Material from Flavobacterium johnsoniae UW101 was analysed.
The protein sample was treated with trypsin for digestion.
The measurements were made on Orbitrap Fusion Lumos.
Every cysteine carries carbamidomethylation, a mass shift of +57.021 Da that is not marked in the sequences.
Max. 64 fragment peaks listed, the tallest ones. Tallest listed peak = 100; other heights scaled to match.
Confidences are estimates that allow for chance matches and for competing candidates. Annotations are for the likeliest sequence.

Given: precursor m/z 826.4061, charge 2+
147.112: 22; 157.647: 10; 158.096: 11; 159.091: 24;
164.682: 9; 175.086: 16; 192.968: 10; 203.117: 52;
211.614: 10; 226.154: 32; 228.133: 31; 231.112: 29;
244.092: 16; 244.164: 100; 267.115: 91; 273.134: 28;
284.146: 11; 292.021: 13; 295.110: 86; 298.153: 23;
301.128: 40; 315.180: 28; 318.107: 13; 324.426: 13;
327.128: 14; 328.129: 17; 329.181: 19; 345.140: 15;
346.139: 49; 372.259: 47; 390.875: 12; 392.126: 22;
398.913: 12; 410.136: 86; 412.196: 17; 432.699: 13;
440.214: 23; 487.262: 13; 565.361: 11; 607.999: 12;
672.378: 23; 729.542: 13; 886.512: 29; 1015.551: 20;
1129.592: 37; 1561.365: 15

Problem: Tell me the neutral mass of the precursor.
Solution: Neutral mass = 2 × (m/z − 1.00728) = 1650.798 Da.

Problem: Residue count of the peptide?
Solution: Peptide length = 13 residues.

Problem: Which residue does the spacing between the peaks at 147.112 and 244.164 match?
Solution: Difference 97.052, in line with proline (P) (residue mass 97.053).

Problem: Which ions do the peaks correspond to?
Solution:
* 244.164 = y2
* 267.115 = a2
* 295.110 = b2
* 410.136 = b3
* 346.139 = b3-64
* 372.259 = y3
* 301.128 = internal-NW
* 1129.592 = y9
* 226.154 = y2-18
* 228.133 = internal-LN
* 886.512 = y7
* 231.112 = b2-64
* 273.134 = internal-NW-28
* 315.180 = internal-WK
* 159.091 = W immonium
* 672.378 = y5
* 147.112 = y1
* 392.126 = b3-18
* 1015.551 = y8
* 329.181 = internal-TIN
* 244.092 = internal-NE
* 345.140 = internal-NET
* 327.128 = internal-NET-18

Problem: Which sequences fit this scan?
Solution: M(ox)FDLNETINWKPK (confidence 99%)

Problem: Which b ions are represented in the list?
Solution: b2 and b3.

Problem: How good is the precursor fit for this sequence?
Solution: From the calculated m/z, 826.4111, an error of -6.0 ppm follows.